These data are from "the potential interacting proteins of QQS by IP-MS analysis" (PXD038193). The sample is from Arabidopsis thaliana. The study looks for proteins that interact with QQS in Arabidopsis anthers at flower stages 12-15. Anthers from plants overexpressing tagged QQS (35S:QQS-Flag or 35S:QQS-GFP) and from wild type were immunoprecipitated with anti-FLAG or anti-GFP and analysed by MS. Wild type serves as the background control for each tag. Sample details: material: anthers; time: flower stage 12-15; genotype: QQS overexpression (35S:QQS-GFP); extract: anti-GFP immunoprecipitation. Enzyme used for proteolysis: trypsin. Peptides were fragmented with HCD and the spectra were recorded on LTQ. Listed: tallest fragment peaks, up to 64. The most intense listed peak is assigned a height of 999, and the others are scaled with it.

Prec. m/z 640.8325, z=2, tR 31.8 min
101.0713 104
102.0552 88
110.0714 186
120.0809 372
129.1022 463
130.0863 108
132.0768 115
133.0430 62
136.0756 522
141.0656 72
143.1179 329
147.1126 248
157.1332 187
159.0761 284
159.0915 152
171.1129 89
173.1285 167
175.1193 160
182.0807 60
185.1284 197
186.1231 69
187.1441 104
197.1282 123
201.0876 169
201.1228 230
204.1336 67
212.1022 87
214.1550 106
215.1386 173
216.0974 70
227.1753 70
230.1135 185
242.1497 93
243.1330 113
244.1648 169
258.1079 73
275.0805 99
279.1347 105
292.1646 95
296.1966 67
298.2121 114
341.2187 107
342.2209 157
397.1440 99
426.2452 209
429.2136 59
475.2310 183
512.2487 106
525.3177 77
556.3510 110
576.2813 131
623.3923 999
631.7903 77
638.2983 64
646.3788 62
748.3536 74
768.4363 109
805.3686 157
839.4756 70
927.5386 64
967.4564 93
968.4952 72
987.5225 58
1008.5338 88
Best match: LTVSEIYPAC(+57.02)K (prob. 99%)
Modifications: carbamidomethylation on C10 | Formula: C57H93N13O18S | Precursor error: +1.7 ppm | Intensity explained: 24% | Backbone bonds with an ion: 5 of 10 | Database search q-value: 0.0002 | Precursor neutral mass: 1279.650 Da | Order not fixed by the main ion series: L1-T2, S4-I6, P8-C10
Annotated peaks:
102.0552	E immonium
129.1022	y1-H2O
130.0863	y1-NH3
133.0430	C(cam) immonium
136.0756	Y immonium
147.1126	y1
187.1441	a2
197.1282	b2-H2O
215.1386	b2
296.1966	b3-H2O
475.2310	y4
638.2983	y5
967.4564	y8